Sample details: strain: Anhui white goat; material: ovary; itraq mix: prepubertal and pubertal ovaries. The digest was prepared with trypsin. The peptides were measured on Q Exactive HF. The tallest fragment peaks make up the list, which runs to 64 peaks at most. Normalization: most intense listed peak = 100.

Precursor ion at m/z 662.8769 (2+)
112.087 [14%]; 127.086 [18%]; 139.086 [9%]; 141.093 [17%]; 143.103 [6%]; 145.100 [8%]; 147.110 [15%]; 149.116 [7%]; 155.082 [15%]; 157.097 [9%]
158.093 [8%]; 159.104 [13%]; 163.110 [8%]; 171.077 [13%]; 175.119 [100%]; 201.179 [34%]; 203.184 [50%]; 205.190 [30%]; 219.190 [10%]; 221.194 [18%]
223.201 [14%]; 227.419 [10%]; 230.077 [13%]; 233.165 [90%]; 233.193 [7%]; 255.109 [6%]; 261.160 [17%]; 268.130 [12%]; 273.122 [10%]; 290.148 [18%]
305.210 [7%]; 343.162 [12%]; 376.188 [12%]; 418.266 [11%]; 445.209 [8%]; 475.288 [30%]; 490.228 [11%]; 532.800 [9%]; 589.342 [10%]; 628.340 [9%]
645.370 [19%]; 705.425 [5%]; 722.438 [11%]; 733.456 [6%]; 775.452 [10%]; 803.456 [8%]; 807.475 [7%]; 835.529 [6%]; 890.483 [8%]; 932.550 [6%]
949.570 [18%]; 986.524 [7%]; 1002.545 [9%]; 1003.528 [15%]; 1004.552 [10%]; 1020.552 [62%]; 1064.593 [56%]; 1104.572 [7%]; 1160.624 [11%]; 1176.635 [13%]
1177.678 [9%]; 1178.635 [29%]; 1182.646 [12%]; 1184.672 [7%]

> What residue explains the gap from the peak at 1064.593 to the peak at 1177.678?
Gap: 113.085 | Match: leucine or isoleucine (L/I) | Residue mass: 113.084

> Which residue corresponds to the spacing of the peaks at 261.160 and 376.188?
The spacing of 115.028 matches aspartate (D), whose residue mass is 115.027.

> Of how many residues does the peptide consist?
It has 8 residues.

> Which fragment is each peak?
175.12 y1+, 290.15 y2+, 722.44 y3+, 835.53 y4+, 418.27 y4++, 949.57 y5+, 475.29 y5++, 1064.59 y6+, 532.80 y6++, 1177.68 y7+, 589.34 y7++, 261.16 b2+, 376.19 b3+, 490.23 b4+, 158.09 y1-NH3+, 273.12 y2-NH3+, 705.43 y3-NH3+, 932.55 y5-NH3+, 233.17 a2+, 230.08 DN internal, 343.16 IDN internal, 112.09 immonium R-NH3, 305.21 cleaved tag

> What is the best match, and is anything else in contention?
FIDNLK[iTRAQ8plex]DR (confident)

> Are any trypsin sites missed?
1 (after K6).

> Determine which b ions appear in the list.
b2, b3 and b4.

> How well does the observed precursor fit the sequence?
Using the theoretical m/z of 662.8800, one obtains an error of -4.6 ppm.

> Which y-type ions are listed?
y1, y2, y3, y4, y5, y6 and y7.